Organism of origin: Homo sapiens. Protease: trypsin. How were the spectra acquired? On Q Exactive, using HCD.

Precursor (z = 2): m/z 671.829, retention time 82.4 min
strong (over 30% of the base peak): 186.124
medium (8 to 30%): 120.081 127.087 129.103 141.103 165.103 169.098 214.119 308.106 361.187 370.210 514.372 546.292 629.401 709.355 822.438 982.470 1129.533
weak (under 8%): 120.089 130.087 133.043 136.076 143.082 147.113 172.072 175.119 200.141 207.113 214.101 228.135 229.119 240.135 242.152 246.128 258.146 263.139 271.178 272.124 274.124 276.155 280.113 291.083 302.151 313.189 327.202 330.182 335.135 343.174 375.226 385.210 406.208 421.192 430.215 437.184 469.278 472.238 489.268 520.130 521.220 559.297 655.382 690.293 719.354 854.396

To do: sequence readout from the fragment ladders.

The precursor ion at m/z 671.829 carries charge 2+, so its neutral mass is 1341.643 Da.

Reading from the C-terminal end, the y series starts at water plus a proton (19.018):
y1 147.113: +128.095 = K
y2 276.155: +129.042 = E
y3 375.226: +99.071 = V
y4 489.268: +114.042 = N
y5 546.292: +57.024 = G
y6 709.355: +163.063 = Y
y7 822.438: +113.083 = L/I
y8 982.470: +160.032 = C(+57.02)
y9 1129.533: +147.063 = F
Last y -> MH+ (whole peptide): 213.12 = a gap, perhaps G + R, or N + V

The b ladder begins at 1.007 (a proton) and is read from the N-terminus:
b2 214.119: +213.112 = a gap, perhaps G + R, or N + V
b3 361.187: +147.068 = F
b4 521.220: +160.033 = C(+57.02)
b ion 854.396: +333.176 = an open gap

The steps fix [213.112 Da]FC(cam)LYGNVEK, where a mass stands for residues that they leave open. L stands for leucine or isoleucine, which have the same mass.

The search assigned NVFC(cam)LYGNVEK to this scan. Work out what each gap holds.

Gap 213.112 -> NV (213.111)
Calculated mass 1341.639 Da; observed 1341.643 Da.

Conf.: very high
Marked peaks:
a2: 186.124
b2: 214.119
immonium F: 120.081
y6: 709.355
y7: 822.438
y9: 1129.533
y5: 546.292
y8: 982.470
FC(cam) internal: 308.106
y1-H2O: 129.103
b3: 361.187
y2: 276.155
immonium Y: 136.076
y1: 147.113
YGN internal: 335.135
y4: 489.268
FC(cam)L internal: 421.192
y3: 375.226
y2-H2O: 258.146
C(cam)L-CO internal: 246.128
immonium C(cam): 133.043
C(cam)LY internal: 437.184
GN internal: 172.072
b4: 521.220
FC(cam)-CO internal: 280.113
y1-NH3: 130.087
VE internal: 229.119
C(cam)L internal: 274.124
b7: 854.396
b3-H2O: 343.174
y4-NH3: 472.238